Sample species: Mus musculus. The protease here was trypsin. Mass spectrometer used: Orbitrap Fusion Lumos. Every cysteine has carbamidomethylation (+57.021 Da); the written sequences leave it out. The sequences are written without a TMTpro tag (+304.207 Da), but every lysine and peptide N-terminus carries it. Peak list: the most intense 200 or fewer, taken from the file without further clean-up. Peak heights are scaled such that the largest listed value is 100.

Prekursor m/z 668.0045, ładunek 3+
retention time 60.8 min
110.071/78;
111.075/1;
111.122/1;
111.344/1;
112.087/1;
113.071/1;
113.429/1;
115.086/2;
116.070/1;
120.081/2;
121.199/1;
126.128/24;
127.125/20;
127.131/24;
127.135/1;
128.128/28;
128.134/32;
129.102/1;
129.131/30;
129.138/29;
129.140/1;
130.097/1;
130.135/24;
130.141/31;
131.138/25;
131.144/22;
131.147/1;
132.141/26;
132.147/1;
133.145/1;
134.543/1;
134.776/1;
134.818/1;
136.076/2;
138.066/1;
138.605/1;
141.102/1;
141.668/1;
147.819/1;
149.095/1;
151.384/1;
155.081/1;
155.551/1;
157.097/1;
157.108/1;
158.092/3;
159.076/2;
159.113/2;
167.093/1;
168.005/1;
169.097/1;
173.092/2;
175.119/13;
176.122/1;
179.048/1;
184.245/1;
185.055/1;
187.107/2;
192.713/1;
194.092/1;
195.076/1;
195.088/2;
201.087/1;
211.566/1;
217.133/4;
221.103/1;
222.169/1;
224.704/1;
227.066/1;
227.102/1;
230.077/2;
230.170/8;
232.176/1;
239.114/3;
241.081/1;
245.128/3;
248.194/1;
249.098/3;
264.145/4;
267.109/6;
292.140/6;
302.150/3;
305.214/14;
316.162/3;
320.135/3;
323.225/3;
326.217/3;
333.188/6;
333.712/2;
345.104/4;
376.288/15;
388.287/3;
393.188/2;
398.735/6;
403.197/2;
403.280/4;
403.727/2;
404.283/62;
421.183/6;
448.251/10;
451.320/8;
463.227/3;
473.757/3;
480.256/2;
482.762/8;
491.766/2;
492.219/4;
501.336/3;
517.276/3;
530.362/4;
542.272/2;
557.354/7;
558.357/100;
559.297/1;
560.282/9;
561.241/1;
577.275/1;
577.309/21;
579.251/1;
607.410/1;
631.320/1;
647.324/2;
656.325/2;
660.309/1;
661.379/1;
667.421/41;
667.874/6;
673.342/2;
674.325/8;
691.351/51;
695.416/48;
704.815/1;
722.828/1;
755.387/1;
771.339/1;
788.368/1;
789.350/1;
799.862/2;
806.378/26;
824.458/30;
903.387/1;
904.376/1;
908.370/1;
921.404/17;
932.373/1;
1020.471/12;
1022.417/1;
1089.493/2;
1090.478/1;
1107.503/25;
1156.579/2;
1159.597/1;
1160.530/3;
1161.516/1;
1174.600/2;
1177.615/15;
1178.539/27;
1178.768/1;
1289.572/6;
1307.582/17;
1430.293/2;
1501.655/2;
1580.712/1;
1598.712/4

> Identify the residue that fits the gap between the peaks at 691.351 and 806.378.
Delta = 115.027; match: aspartate (D) (residue mass 115.027).

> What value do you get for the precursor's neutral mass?
The value is 2000.992 Da, the product of (m/z − 1.00728) and 3.

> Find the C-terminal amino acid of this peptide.
Residue: arginine (R).

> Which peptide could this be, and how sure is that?
1. VPGHEASVDDNPFGTR | 99%

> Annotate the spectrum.
110.07 imm. H
111.08 imm. H M+1
112.09 imm. R-NH3
120.08 imm. F
126.13 reporter
127.13 reporter
127.13 reporter
127.14 reporter
128.13 reporter
128.13 reporter
129.13 reporter
129.14 reporter
129.14 reporter
130.14 reporter
130.14 reporter
131.14 reporter
131.14 reporter
131.15 reporter
132.14 reporter
132.15 reporter
133.15 reporter
155.08 int(PG)
157.11 y1-H2O+
158.09 y1-NH3+
159.08 int(AS)
159.11 int(SV-CO)
167.09 int(GH-CO)
169.10 int(SV-H2O)
173.09 int(EA-CO)
175.12 y1+
176.12 y1+ M+1
187.11 int(SV)
195.09 int(GH)
201.09 int(EA)
217.13 int(PF-CO)
230.08 int(DN)
239.11 int(HE-CO)
245.13 int(PF)
249.10 int(HE-H2O)
267.11 int(HE)
292.14 int(PGH)
302.15 int(PFG)
305.21 cleaved tag
316.16 y3-NH3+
333.19 y3+
345.10 int(DDN)
376.29 a1+
403.20 int(PFGT)
403.73 b5-H2O++
404.28 b1+
421.18 int(PGHE)
448.25 b6++
463.23 y4-NH3+
480.26 y4+
482.76 b7-H2O++
491.77 b7++
492.22 int(PGHEA)
501.34 b2+
530.36 a3+
558.36 b3+
559.30 y5-H2O+
560.28 y5-NH3+
577.31 y5+
579.25 int(PGHEAS)
647.32 b10-H2O++
656.33 b10++
667.42 a4+
673.34 y6-H2O+
674.33 y6-NH3+
691.35 y6+
695.42 b4+
722.83 y13++
788.37 y7-H2O+
789.35 y7-NH3+
799.86 y15++
806.38 y7+
824.46 b5+
903.39 y8-H2O+
904.38 y8-NH3+
921.40 y8+
1020.47 y9+
1089.49 y10-H2O+
1090.48 y10-NH3+
1107.50 y10+
1160.53 y11-H2O+
1161.52 y11-NH3+
1178.54 y11+
1289.57 y12-H2O+
1307.58 y12+
1501.66 y14+
1580.71 y15-H2O+
1598.71 y15+

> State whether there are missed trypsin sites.
There are none.